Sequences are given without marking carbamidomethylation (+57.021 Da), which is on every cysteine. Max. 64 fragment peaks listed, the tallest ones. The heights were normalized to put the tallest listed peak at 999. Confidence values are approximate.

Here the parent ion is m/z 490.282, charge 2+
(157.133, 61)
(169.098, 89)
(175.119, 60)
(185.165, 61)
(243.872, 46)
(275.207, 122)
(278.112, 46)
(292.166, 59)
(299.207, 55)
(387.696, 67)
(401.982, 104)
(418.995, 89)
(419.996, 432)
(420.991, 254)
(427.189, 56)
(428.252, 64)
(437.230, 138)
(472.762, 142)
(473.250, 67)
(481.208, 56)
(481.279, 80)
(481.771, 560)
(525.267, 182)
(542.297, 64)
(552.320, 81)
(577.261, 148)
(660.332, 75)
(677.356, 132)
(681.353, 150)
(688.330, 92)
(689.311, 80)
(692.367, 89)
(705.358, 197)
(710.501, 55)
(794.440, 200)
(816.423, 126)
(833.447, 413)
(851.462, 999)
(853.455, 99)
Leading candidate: KGIENYKK, 99%
Chemical formula: C44H74N12O13; Calculated monoisotopic mass: 978.5498 Da; Matched intensity: 63%; Protein match: Inorganic pyrophosphatase (ppa, O67501); Location: 167-174; Protein's organism: Aquifex aeolicus; Measured neutral mass: 978.549 Da; Residues whose order the peaks leave open: none
Peak annotations: b2-17 = 169.098 | y2 = 275.207 | internal NY = 278.112 | internal YK = 292.166 | b3 = 299.207 | b4 = 428.252 | p-18(2+) = 481.279 | p-17(2+) = 481.771 | b5-17 = 525.267 | b5 = 542.297 | y4 = 552.320 | a6 = 677.356 | y5 = 681.353 | b6-17 = 688.330 | b6 = 705.358 | y6 = 794.440 | b7-17 = 816.423 | b7 = 833.447 | y7 = 851.462

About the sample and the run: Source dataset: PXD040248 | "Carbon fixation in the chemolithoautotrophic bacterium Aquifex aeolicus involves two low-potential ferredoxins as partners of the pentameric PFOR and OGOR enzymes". The sample was taken from Aquifex aeolicus. Sample details: strain: VF5; material: cells; medium: SME mineral medium with H2/CO2 and thiosulfate; time: late exponential phase; extract: soluble fraction. Proteins were cut into peptides with trypsin. Recorded with HCD fragmentation (instrument: Q Exactive).